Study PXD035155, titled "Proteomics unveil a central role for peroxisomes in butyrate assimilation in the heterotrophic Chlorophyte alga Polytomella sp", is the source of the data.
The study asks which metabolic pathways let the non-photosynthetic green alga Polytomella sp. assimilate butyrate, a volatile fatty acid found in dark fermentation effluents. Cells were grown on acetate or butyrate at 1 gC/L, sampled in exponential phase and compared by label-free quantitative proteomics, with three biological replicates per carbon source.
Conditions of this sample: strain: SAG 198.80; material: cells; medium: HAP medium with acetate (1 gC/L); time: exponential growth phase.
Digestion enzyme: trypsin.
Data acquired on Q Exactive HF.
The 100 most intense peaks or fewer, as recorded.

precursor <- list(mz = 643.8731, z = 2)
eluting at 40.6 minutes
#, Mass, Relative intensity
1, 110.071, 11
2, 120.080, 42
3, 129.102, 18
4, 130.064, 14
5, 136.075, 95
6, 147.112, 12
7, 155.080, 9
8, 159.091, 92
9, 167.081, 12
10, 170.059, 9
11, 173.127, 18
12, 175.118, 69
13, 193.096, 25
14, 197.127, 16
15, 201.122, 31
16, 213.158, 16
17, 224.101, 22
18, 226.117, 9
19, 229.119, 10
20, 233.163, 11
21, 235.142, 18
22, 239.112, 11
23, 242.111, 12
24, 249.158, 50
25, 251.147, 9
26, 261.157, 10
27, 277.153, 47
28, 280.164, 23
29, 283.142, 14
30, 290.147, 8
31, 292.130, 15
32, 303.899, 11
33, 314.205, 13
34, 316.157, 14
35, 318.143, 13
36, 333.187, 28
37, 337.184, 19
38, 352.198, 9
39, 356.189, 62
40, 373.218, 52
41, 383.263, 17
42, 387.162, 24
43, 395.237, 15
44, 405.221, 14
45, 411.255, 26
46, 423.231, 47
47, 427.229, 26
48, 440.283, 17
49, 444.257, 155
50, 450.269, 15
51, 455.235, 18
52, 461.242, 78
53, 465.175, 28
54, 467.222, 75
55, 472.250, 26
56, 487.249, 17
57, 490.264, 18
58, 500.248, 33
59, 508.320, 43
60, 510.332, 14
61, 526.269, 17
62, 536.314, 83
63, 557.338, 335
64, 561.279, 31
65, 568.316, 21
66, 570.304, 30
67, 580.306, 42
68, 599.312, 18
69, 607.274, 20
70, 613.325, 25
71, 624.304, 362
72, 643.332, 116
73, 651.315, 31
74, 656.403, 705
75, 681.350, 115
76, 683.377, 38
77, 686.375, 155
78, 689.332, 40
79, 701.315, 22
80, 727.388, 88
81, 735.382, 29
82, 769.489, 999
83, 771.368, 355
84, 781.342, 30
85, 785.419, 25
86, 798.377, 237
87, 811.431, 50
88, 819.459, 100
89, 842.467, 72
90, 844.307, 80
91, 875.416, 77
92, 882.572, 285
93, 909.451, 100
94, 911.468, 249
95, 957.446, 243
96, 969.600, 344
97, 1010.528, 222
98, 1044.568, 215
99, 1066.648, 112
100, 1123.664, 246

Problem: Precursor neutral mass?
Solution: 1285.732 Da, obtained as 2 × (m/z − 1.00728).

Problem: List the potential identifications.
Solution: YGPSLLVLAPTR
Posterior probability: 0.99

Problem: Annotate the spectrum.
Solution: 769.489 [y7], 656.403 [y6], 969.600 [y9], 557.338 [y5], 882.572 [y8], 1123.664 [y11], 444.257 [y4], 1066.648 [y10], 136.075 [imm(Y)], 175.118 [y1], 356.189 [y3-NH3], 373.218 [y3], 500.248 [b5-H2O], 201.122 [int. SL], 427.229 [y4-NH3], 411.255 [int. PSLL], 613.325 [b6-H2O], 193.096 [a2], 387.162 [b4-H2O], 224.101 [int. GPS-H2O], 173.127 [int. SL-CO], 213.158 [int. LV], 318.143 [b3], 314.205 [int. SLL], 242.111 [int. GPS], 155.080 [int. GP], 290.147 [a3]

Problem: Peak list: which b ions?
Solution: b3.

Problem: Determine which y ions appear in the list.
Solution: y1, y3, y4, y5, y6, y7, y8, y9, y10 and y11.

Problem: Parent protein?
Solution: RNA helicase (PPAR00522_LOCUS8497, A0A7S0YC64, Polytomella parva), residues 213 to 224.

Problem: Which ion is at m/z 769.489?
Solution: The ion observed at m/z 769.489 is y7. It represents the last 7 residues (LVLAPTR), charge 1+.